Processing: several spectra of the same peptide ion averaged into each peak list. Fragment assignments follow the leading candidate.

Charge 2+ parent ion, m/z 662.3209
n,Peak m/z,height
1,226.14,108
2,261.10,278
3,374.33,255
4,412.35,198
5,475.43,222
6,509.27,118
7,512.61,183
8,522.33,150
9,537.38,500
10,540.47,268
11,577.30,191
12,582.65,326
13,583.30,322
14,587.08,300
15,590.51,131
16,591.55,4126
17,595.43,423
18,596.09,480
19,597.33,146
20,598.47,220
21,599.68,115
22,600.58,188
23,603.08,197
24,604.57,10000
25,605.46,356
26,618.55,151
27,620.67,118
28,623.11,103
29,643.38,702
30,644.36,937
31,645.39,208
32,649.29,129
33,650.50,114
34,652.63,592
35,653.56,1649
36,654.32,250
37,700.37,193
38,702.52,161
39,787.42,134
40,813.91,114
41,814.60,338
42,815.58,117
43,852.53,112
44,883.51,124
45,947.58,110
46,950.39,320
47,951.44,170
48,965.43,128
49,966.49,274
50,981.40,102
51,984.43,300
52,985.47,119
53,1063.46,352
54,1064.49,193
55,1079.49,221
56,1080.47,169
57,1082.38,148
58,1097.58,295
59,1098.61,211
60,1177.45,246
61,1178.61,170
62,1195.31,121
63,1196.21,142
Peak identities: y2 (261.10) | y3 (374.33) | b4-H3PO4 (412.35) | y4 (537.38) | b9-H3PO4 2+ (540.47) | y9 2+ (598.47) | precursor-H2O 2+ (653.56) | y7-H3PO4 (883.51) | b7 (950.39) | b7 isotope (951.44) | b8-H3PO4 (965.43) | y8-H3PO4 (984.43) | y8-H3PO4 isotope (985.47) | b8 (1063.46) | b9-H3PO4 (1079.49) | b9-H3PO4 isotope (1080.47) | y9-H3PO4 (1097.58) | y9-H3PO4 isotope (1098.61)
Candidate sequences:
1. KLTS(+79.97)NYYLNK	fairly high, 90%
2. KLT(+79.97)SNYYLNK	very low, 5%
The peaks do not settle the modification site.
Mods: phosphorylation on S4
Formula: C57H91N14O20P
Matched intensity: 19%
Cleavages seen: 4 of 9
Stretches of unproven order: L2-Y6, N9-K10

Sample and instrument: The sample was taken from Plasmodium falciparum. How were the ions fragmented? By CID. Fragment m/z values are accurate only to about 0.5.